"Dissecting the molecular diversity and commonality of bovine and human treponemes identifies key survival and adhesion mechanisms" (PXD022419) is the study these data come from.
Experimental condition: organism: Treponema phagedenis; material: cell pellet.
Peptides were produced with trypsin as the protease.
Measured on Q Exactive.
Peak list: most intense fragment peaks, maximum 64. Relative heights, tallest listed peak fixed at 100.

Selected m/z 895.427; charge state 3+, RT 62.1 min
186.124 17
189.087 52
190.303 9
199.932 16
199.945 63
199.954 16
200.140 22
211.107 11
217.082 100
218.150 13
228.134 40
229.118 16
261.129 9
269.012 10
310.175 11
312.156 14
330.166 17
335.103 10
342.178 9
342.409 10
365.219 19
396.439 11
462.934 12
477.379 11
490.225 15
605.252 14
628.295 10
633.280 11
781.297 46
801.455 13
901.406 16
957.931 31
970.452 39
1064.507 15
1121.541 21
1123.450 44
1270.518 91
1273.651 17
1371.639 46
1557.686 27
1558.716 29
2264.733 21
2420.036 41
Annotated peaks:
| m/z | ion |
|---|---|
| 218.15 | y(2) |
| 365.22 | y(3) |
| 970.45 | y(8) |
| 1371.64 | y(12) |
| 217.08 | b(2) |
| 330.17 | b(3) |
| 200.14 | y(2)-H2O |
| 312.16 | b(3)-H2O |
| 189.09 | a(2) |
| 342.18 | NLN internal |
Rank 1: SEINLNVDIEDAGESKAEEFEFAK [90%]
Formula: C116H178N28O45; Calculated mass: 2683.2501 Da; Backbone bonds with an ion: 6 of 23; Order not shown by the fragments: S1-E2, N4-A12, G13-K16, A17-E21, A23-K24
Likely also present: SEFGVFNEVMC[+57.0215]GGNDK/2 at m/z 895.38, with y(5) 490.23, y(7) 781.30, y(10) 1123.45, y(11) 1270.52